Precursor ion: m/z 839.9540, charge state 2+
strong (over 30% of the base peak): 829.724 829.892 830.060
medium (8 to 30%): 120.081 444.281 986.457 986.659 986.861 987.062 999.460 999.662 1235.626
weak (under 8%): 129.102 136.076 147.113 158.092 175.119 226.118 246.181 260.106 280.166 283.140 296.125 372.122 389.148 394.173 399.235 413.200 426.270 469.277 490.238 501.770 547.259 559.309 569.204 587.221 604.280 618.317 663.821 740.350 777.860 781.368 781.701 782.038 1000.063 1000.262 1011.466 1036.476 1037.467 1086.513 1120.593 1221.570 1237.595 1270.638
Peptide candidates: {"LERPPETPTVDPTVK": 0.90}
Molecular formula: C74H123N19O25; Calculated monoisotopic mass: 1677.8938 Da; Precursor mass error: -0.2 ppm; Bonds covered: 5 of 14; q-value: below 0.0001; Protein: Chromodomain-helicase-DNA-binding protein 4 (Chd4, Q6PDQ2); Position in protein: 690-704; Neutral mass: 1677.893 Da; Residues the ladder does not order: L1-R3, P4-V10, P12-T13
Annotated peaks: 129.102 = y1-H2O; 147.113 = y1; 246.181 = y2; 399.235 = b3; 426.270 = y4-H2O; 444.281 = y4; 559.309 = y5; 618.317 = b11++; 1120.593 = b10; 1235.626 = b11

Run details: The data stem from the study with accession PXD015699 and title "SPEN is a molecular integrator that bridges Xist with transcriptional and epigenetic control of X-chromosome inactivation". The material is from Mus musculus. Experimental condition: material: nuclear extract; extract: GFP-trap immunoprecipitate. The proteins underwent trypsin digestion. For these measurements the instrument was Q Exactive HF-X and fragmentation was done by HCD.